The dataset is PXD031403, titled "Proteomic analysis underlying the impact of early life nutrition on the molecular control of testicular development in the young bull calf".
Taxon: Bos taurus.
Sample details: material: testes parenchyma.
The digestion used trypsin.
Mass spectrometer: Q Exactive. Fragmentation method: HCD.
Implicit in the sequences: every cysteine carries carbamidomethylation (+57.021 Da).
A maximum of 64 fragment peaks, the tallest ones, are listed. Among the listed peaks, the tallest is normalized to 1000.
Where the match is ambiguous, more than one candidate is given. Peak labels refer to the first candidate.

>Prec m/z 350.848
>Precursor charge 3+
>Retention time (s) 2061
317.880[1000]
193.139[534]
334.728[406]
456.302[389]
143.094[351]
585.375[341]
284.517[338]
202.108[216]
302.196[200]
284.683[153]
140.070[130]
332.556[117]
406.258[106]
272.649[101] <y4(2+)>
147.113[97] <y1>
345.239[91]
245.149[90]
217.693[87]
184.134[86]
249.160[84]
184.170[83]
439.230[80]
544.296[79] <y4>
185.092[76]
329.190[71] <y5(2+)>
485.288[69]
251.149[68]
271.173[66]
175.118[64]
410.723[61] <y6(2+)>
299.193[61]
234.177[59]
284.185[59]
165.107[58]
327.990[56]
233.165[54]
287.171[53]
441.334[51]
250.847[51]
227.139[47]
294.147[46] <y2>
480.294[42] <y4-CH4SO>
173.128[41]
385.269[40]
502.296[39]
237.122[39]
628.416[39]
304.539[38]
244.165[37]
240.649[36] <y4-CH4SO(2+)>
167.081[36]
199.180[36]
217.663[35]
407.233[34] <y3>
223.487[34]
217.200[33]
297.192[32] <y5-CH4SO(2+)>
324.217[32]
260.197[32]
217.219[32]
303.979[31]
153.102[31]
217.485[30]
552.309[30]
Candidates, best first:
#1 ETYLHIM(ox)K, 0.90
Modifications: oxidation on M7
Theoretical neutral mass: 1049.5216 Da
Explained intensity: 9%
Observed mass: 1049.522 Da
Order not fixed by the main ion series: E1-T2